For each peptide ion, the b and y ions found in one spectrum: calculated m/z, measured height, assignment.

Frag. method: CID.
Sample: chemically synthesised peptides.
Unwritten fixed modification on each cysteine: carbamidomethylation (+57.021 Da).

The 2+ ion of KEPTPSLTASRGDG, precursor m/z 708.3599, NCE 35
248.088 1 y3+
258.145 6 b2+
332.156 1 y7++
355.198 2 b3+
377.211 1 b7++
404.189 2 y4+
432.215 1 y9++
456.245 8 b4+
463.253 1 b9++
480.741 37 y10++
491.221 6 y5+
531.265 6 y11++
553.298 1 b5+
562.258 11 y6+
579.791 33 y12++
584.820 4 b11++
613.330 1 b12++
640.330 1 b6+
644.312 11 y13++
663.306 22 y7+
670.844 39 b13++
753.414 2 b7+
776.390 8 y8+
854.462 1 b8+
863.422 6 y9+
925.499 1 b9+
960.474 77 y10+
1012.531 1 b10+
1061.522 6 y11+
1158.575 100 y12+
1168.632 1 b11+
1225.654 1 b12+
1287.618 11 y13+
1340.680 1 b13+

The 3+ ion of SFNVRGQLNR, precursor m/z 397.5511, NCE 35
145.085 1 y2++
175.119 1 y1+
201.627 1 y3++
235.108 18 b2+
265.656 1 y4++
289.162 1 y2+
294.167 1 y5++
302.664 1 b5++
331.174 1 b6++
349.151 1 b3+
372.217 6 y6++
402.246 1 y3+
421.751 10 y7++
448.219 1 b4+
451.746 1 b8++
478.773 100 y8++
530.305 1 y4+
552.307 4 y9++
587.326 1 y5+
604.320 1 b5+
661.342 1 b6+
789.400 1 b7+

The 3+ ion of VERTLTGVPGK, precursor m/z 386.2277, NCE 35
147.113 5 y1+
151.097 8 y3++
193.113 1 b3++
204.134 3 y2+
229.118 16 b2+
229.142 16 y5++
243.637 1 b4++
279.666 41 y6++
300.179 25 b5++
301.187 100 y3+
350.703 34 b6++
386.732 1 y8++
400.255 7 y4+
428.748 27 b8++
457.277 67 y5+
464.782 44 y9++
486.267 12 b4+
505.785 4 b10++
529.304 28 y10++
558.325 49 y6+
599.351 29 b5+
671.409 1 y7+
700.399 6 b6+
757.420 14 b7+
856.489 3 b8+

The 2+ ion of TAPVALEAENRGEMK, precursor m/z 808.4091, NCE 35
270.145 1 b3+
278.153 5 y2+
369.213 1 b4+
407.196 1 y3+
432.206 1 y7++
440.250 2 b5+
464.217 4 y4+
532.245 1 y9++
553.334 2 b6+
588.788 2 y10++
605.315 1 b12++
620.318 2 y5+
624.306 7 y11++
669.836 1 b13++
673.840 2 y12++
682.377 3 b7+
722.367 100 y13++
734.361 13 y6+
735.356 7 b14++
753.414 3 b8+
757.885 5 y14++
863.404 7 y7+
882.457 1 b9+
934.441 14 y8+
996.500 1 b10+
1063.484 13 y9+
1152.601 4 b11+
1176.568 10 y10+
1209.622 1 b12+
1247.605 6 y11+
1338.665 20 b13+
1346.673 2 y12+
1443.726 2 y13+
1469.705 7 b14+
1514.763 1 y14+

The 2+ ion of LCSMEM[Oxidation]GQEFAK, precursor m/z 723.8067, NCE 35
218.150 3 y2+
274.122 15 b2+
340.174 1 y6++
361.154 9 b3+
365.218 11 y3+
413.692 1 y7++
478.213 3 y8++
492.194 2 b4+
494.261 15 y4+
587.249 8 y10++
621.237 6 b5+
622.320 7 y5+
667.265 36 y11++
679.341 29 y6+
768.273 8 b6+
825.294 2 b7+
826.376 25 y7+
953.353 8 b8+
955.419 29 y8+
1082.395 12 b9+
1086.459 16 y9+
1173.491 100 y10+
1229.464 8 b10+
1300.501 12 b11+
1333.522 1 y11+

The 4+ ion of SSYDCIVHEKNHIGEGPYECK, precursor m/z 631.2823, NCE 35
300.128 1 y4++
307.143 8 y2+
338.135 1 b3+
348.655 3 y5++
377.165 2 y6++
397.182 1 y10+++
407.185 1 b10+++
435.196 1 y11+++
436.186 1 y3+
441.687 1 y7++
445.200 1 b11+++
453.162 3 b4+
470.197 1 y8++
477.894 1 y12+++
490.886 1 b12+++
520.909 1 y13+++
526.740 10 y9++
528.581 7 b13+++
546.227 1 b9++
547.588 2 b14+++
566.595 7 y14+++
590.602 4 b15+++
595.269 1 y10++
599.618 8 y15+++
609.609 13 b16+++
610.274 7 b10++
613.192 4 b5+
637.312 1 y16+++
641.960 1 b17+++
652.290 2 y11++
667.296 1 b11++
696.302 5 y5+
696.314 5 b18+++
716.338 1 y12++
726.276 1 b6+
735.825 5 b12++
753.324 8 y6+
780.859 3 y13++
783.353 100 y19+++
792.367 2 b13++
792.672 2 b20+++
812.363 25 y20+++
820.878 1 b14++
825.345 1 b7+
849.389 5 y14++
882.366 4 y7+
885.399 3 b15++
898.923 2 y15++
939.388 20 y8+
962.404 1 b8+
962.436 1 b17++
1052.472 1 y9+
1091.446 1 b9+
1092.994 1 y18++
1174.525 1 y19++
1303.574 1 y11+

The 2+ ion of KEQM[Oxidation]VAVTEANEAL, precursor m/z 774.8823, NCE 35
258.145 1 b2+
332.182 1 y3+
386.203 6 b3+
446.225 3 y4+
452.234 1 b8++
517.262 9 y5+
533.239 4 b4+
552.274 1 b10++
609.295 7 b11++
632.307 26 b5+
646.304 14 y6+
673.816 57 b12++
703.344 26 b6+
709.335 100 b13++
747.352 67 y7+
802.413 92 b7+
846.420 17 y8+
903.460 26 b8+
917.457 16 y9+
1016.526 3 y10+
1032.503 25 b9+
1103.540 20 b10+
1163.561 1 y11+
1217.583 8 b11+
1291.620 1 y12+
1346.626 3 b12+
1417.663 1 b13+
1420.662 1 y13+

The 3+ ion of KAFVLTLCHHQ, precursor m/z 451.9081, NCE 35
147.076 3 y1+
174.108 1 b3++
200.139 1 b2+
211.101 1 y3++
223.642 1 b4++
280.184 1 b5++
284.135 1 y2+
291.116 1 y4++
330.708 7 b6++
347.208 5 b3+
387.250 9 b7++
398.182 1 y6++
421.194 2 y3+
446.276 1 b4+
454.724 1 y7++
467.265 1 b8++
504.258 1 y8++
535.794 1 b9++
559.360 1 b5+
577.792 6 y9++
581.225 4 y4+
604.324 5 b10++
613.311 15 y10++
660.408 100 b6+
694.309 1 y5+
773.492 71 b7+
795.357 1 y6+
908.441 1 y7+
933.523 1 b8+
1007.509 1 y8+
1070.582 1 b9+

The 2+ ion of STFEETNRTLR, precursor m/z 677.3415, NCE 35
189.087 1 b2+
288.203 17 y2+
330.201 4 y5++
336.155 4 b3+
380.725 77 y6++
389.251 39 y3+
445.246 100 y7++
465.198 11 b4+
483.220 4 b8++
509.767 11 y8++
533.744 1 b9++
545.352 7 y4+
583.302 27 y9++
590.286 2 b10++
594.241 5 b5+
633.826 16 y10++
659.395 71 y5+
695.288 2 b6+
760.442 16 y6+
809.331 2 b7+
889.485 4 y7+
965.432 26 b8+
1018.528 3 y8+
1066.480 20 b9+
1165.596 2 y9+
1179.564 73 b10+

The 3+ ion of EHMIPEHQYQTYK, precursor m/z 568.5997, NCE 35
206.116 1 y3++
256.120 1 b4++
267.109 3 b2+
270.145 1 y4++
310.176 1 y2+
351.676 1 y5++
369.168 1 b6++
398.149 2 b3+
411.224 1 y3+
415.706 1 y6++
437.697 2 b7++
484.235 8 y7++
501.727 2 b8++
511.233 1 b4+
539.282 1 y4+
583.258 1 b9++
597.283 100 y9++
608.286 1 b5+
647.288 1 b10++
653.825 16 y10++
697.812 1 b11++
702.346 5 y5+
719.345 25 y11++
737.329 1 b6+
779.343 1 b12++
787.875 1 y12++
830.404 5 y6+
874.388 1 b7+
967.463 1 y7+
1002.446 1 b8+
1096.506 1 y8+
1165.510 1 b9+
1193.559 1 y9+
1293.568 1 b10+
1306.643 1 y10+

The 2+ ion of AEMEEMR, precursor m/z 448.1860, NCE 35
175.119 6 y1+
201.087 34 b2+
306.159 8 y2+
332.127 5 b3+
348.146 16 y5++
412.667 6 y6++
435.202 12 y3+
461.170 3 b4+
564.245 20 y4+
590.213 4 b5+
695.285 100 y5+
721.253 7 b6+
824.328 1 y6+

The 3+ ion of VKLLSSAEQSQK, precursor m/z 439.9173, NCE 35
138.089 1 y2++
147.113 13 y1+
171.131 4 b3++
227.673 5 b4++
228.171 17 b2+
245.635 11 y4++
271.189 2 b5++
275.171 9 y2+
310.156 20 y5++
314.705 7 b6++
341.255 29 b3+
345.674 31 y6++
350.224 42 b7++
362.203 47 y3+
389.190 33 y7++
414.745 75 b8++
454.339 51 b4+
478.774 42 b9++
489.249 10 y9++
490.262 99 y4+
522.290 10 b10++
541.371 30 b5+
545.791 36 y10++
586.320 49 b11++
609.838 17 y11++
619.305 100 y5+
628.403 31 b6+
690.342 17 y6+
699.440 26 b7+
777.374 3 y7+
828.483 8 b8+
864.406 2 y8+
956.541 1 b9+
1043.573 4 b10+

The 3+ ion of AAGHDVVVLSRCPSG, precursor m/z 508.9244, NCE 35
143.081 1 b2+
163.071 1 y2+
169.085 2 b4++
200.103 4 b3+
260.124 11 y3+
276.132 1 b6++
325.666 9 b7++
332.148 7 y6++
337.162 3 b4+
375.201 25 b8++
388.690 37 y7++
420.155 34 y4+
431.743 67 b9++
438.224 30 y8++
452.189 12 b5+
475.259 32 b10++
487.758 19 y9++
537.292 3 y10++
551.257 4 b6+
553.309 100 b11++
576.256 20 y5+
633.325 59 b12++
650.326 29 b7+
663.288 53 y6+
663.335 53 y12++
681.851 5 b13++
691.846 3 y13++
725.367 10 b14++
727.364 2 y14++
749.394 32 b8+
776.372 22 y7+
862.478 4 b9+
875.440 2 y8+
949.510 1 b10+
974.509 1 y9+

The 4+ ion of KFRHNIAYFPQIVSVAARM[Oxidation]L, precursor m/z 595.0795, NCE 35
218.123 1 y3++
228.463 1 b5+++
266.157 1 b6+++
276.171 1 b2+
279.137 5 y2+
285.169 1 b4++
289.160 1 y5++
338.694 2 y6++
342.190 1 b5++
344.191 1 b8+++
382.210 4 y7++
393.214 1 b9+++
398.732 1 b6++
425.565 2 b10+++
431.744 12 y8++
434.251 2 b7++
435.238 12 y3+
468.251 14 b11+++
488.286 2 y9++
505.945 100 b12+++
506.276 100 y4+
515.783 6 b8++
538.968 73 b13+++
567.979 45 b14+++
569.331 6 b4+
577.313 75 y5+
589.317 3 b9++
601.002 10 b15+++
624.681 81 b16+++
637.843 1 b10++
648.360 5 b17+++
674.376 1 y12++
676.381 12 y6+
683.374 62 b5+
700.394 41 b18+++
701.873 50 b11++
758.415 80 b12++
763.413 41 y7+
791.427 60 y14++
796.458 2 b6+
807.949 26 b13++
851.465 7 b14++
862.482 8 y8+
900.999 3 b15++
904.990 1 y16++
936.518 3 b16++
973.519 1 y17++
975.566 1 y9+
1030.558 1 b8+
1051.570 1 y18++
1103.624 1 y10+
1177.626 1 b9+